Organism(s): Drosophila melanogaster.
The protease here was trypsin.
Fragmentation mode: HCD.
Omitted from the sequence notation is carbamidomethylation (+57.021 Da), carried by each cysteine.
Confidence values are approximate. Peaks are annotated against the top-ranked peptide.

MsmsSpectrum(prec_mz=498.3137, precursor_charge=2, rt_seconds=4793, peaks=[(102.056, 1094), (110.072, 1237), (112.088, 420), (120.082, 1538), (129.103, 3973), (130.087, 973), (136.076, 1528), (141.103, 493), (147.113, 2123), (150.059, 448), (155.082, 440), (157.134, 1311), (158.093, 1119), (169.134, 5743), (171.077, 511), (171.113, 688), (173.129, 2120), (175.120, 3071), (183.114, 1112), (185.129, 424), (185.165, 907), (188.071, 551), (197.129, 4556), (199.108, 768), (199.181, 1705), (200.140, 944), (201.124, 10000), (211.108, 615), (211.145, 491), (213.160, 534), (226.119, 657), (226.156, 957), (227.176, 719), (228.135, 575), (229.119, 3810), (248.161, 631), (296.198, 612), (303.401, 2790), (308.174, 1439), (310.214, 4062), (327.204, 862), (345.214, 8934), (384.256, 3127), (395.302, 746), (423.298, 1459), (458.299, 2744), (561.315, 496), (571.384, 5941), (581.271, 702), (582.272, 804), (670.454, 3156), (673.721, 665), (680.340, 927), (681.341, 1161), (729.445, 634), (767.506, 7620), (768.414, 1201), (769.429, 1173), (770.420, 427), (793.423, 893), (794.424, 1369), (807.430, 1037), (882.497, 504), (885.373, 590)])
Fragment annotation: 147.113 is y1 | 248.161 is y2 | 345.214 is y3 | 458.299 is y4 | 571.384 is y5 | 670.454 is y6 | 767.506 is y7 | 384.256 is y7 2+ | 229.119 is b2 | 129.103 is y1-H2O | 130.087 is y1-NH3 | 327.204 is y3-H2O | 211.108 is b2-H2O | 201.124 is a2 | 169.134 is PV-CO internal | 171.113 is PT-CO internal | 185.165 is VI-CO internal | 197.129 is PV internal | 199.108 is PT internal | 199.181 is IL-CO internal | 211.145 is LP internal | 213.160 is VI internal | 227.176 is IL internal | 310.214 is PVI internal | 423.298 is PVIL internal | 102.056 is imm. E
Peptide candidates: {"VEPVILPTK": "99%"}
PTMs: none
Precursor error: +6.6 ppm
Backbone bonds with an ion: 7 of 8
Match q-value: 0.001
Neutral mass: 994.613 Da
Residues whose order the peaks leave open: V1-E2